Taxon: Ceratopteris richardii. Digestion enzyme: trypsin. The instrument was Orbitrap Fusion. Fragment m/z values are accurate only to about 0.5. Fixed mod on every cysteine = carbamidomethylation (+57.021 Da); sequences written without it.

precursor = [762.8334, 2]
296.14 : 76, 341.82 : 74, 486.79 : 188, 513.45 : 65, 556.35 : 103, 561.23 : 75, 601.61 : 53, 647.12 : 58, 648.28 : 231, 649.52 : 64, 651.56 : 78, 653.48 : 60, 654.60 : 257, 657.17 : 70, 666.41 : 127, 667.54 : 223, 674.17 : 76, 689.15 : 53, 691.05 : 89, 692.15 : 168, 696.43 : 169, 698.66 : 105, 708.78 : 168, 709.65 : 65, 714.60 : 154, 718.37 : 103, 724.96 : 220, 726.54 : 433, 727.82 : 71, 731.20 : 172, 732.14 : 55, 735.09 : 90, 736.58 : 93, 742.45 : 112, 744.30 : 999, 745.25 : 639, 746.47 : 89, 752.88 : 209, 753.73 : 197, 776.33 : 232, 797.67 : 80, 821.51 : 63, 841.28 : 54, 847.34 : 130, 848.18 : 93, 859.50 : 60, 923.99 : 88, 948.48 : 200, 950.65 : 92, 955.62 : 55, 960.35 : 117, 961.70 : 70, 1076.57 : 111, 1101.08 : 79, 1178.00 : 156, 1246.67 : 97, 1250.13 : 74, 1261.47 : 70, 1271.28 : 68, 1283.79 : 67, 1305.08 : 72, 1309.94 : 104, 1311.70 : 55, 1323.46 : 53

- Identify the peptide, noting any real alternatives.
  AM[+15.9949]ETGATAQSDAEAR (confidence 99%)

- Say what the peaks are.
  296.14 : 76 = ?, 341.82 : 74 = ?, 486.79 : 188 = ?, 513.45 : 65 = ?, 556.35 : 103 = ?, 561.23 : 75 = y5, 601.61 : 53 = ?, 647.12 : 58 = ?, 648.28 : 231 = y6, 649.52 : 64 = ?, 651.56 : 78 = ?, 653.48 : 60 = ?, 654.60 : 257 = ?, 657.17 : 70 = ?, 666.41 : 127 = ?, 667.54 : 223 = ?, 674.17 : 76 = ?, 689.15 : 53 = ?, 691.05 : 89 = ?, 692.15 : 168 = ?, 696.43 : 169 = ?, 698.66 : 105 = ?, 708.78 : 168 = ?, 709.65 : 65 = ?, 714.60 : 154 = ?, 718.37 : 103 = y14-H2O++, 724.96 : 220 = ?, 726.54 : 433 = ?, 727.82 : 71 = ?, 731.20 : 172 = ?, 732.14 : 55 = ?, 735.09 : 90 = ?, 736.58 : 93 = ?, 742.45 : 112 = ?, 744.30 : 999 = ?, 745.25 : 639 = ?, 746.47 : 89 = ?, 752.88 : 209 = ?, 753.73 : 197 = ?, 776.33 : 232 = y7, 797.67 : 80 = ?, 821.51 : 63 = ?, 841.28 : 54 = ?, 847.34 : 130 = y8, 848.18 : 93 = ?, 859.50 : 60 = b9-H2O, 923.99 : 88 = ?, 948.48 : 200 = y9, 950.65 : 92 = ?, 955.62 : 55 = ?, 960.35 : 117 = ?, 961.70 : 70 = ?, 1076.57 : 111 = y11, 1101.08 : 79 = ?, 1178.00 : 156 = ?, 1246.67 : 97 = ?, 1250.13 : 74 = ?, 1261.47 : 70 = b13-H2O, 1271.28 : 68 = ?, 1283.79 : 67 = ?, 1305.08 : 72 = ?, 1309.94 : 104 = ?, 1311.70 : 55 = ?, 1323.46 : 53 = ?

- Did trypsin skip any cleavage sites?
  No.